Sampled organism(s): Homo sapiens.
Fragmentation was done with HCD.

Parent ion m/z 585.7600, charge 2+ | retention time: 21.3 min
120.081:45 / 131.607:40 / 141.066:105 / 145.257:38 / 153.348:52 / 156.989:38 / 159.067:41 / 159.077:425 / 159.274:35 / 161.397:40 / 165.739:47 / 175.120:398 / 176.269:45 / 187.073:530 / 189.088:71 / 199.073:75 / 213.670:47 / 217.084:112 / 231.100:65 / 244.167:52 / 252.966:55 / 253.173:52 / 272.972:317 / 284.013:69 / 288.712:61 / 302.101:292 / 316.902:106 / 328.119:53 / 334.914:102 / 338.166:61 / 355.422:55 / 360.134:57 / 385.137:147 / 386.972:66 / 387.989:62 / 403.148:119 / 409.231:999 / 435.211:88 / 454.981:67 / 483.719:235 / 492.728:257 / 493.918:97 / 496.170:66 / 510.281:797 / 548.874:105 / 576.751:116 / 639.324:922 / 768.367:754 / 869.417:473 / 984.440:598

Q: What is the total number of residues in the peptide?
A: It contains 10 residues.

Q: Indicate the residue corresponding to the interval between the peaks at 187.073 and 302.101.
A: The spacing of 115.028 matches aspartate (D), whose residue mass is 115.027.

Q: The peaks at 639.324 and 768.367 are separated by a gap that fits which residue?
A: Gap of 129.043 observed, consistent with residue mass 129.043 for glutamate (E).

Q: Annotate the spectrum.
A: 175.120 = y1+ +R | 409.231 = y3+ +PH | 510.281 = y4+ +T | 639.324 = y5+ +E | 768.367 = y6+ +E | 869.417 = y7+ +T | 435.211 = y7++ | 984.440 = y8+ +D | 492.728 = y8++ | 187.073 = b2+ +GE | 302.101 = b3+ +D | 403.148 = b4+ +T | 483.719 = y8-H2O++ | 385.137 = b4-H2O+ | 159.077 = a2+ | 576.751 = parent-H2O++ | 189.088 = DT-CO internal | 199.073 = DT-H2O internal | 217.084 = DT internal | 231.100 = TE internal

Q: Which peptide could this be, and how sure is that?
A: GEDTEETPHR
Conf.: probable